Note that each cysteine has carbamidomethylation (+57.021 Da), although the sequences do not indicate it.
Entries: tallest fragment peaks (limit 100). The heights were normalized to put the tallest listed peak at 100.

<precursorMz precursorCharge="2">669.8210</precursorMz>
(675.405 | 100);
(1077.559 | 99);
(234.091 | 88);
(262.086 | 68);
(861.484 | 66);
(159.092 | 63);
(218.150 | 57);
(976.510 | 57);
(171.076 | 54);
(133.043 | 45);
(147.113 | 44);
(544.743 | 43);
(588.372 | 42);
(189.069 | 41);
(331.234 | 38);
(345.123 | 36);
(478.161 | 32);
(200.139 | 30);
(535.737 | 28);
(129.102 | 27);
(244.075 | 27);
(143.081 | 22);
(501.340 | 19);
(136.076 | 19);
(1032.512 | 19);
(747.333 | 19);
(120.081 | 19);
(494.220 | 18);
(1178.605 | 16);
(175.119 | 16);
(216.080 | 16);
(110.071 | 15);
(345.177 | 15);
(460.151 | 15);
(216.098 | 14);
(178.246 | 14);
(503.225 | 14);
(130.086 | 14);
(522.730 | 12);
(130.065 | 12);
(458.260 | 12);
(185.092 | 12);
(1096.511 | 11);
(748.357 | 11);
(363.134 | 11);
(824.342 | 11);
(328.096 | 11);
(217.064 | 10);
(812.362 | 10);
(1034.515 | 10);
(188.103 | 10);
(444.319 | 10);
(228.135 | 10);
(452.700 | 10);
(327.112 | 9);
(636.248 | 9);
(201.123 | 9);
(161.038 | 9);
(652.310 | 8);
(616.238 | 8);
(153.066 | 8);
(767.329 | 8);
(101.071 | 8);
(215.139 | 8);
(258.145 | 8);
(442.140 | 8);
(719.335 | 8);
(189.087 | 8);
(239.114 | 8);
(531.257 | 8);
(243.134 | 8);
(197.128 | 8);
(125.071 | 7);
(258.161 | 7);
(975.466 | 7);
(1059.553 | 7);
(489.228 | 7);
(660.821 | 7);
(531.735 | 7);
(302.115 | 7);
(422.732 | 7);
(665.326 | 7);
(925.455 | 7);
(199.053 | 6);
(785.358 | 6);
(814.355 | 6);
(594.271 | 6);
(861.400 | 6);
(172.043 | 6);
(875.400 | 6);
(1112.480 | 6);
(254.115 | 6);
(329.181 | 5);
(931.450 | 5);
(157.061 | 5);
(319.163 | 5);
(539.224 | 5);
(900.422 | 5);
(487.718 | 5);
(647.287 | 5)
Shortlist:
1. CTTDWSSGLIAK (0.99)
Formula: C57H91N15O20S; Monoisotopic mass: 1337.6286 Da; Mass error: -0.8 ppm; Intensity explained: 57%; Bonds covered: 11 of 11; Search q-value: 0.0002; Order not fixed by the main ion series: none
Assignments:
y1-H2O	129.102
y1-NH3	130.086
a1	133.043
y1	147.113
imm. W	159.092
y2-H2O	200.139
y2-NH3	201.123
y2	218.150
a2	234.091
b2-H2O	244.075
int. SGL	258.145
b2	262.086
int. DW	302.115
y3	331.234
b3-H2O	345.123
int. SSGL	345.177
b3	363.134
y8-NH3 2+	422.732
y4	444.319
b4-H2O	460.151
b4	478.161
y5	501.340
y6	588.372
parent-H2O 2+	660.821
y7	675.405
y8	861.484
y9	976.510
y10-H2O	1059.553
y10	1077.559
y11	1178.605

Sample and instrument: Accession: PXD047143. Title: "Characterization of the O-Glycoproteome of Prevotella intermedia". Organism: Prevotella intermedia ATCC 25611 = DSM 20706. Conditions of this sample: strain: ATCC 25611. Digestion protease: trypsin. Recorded on Orbitrap Fusion Lumos.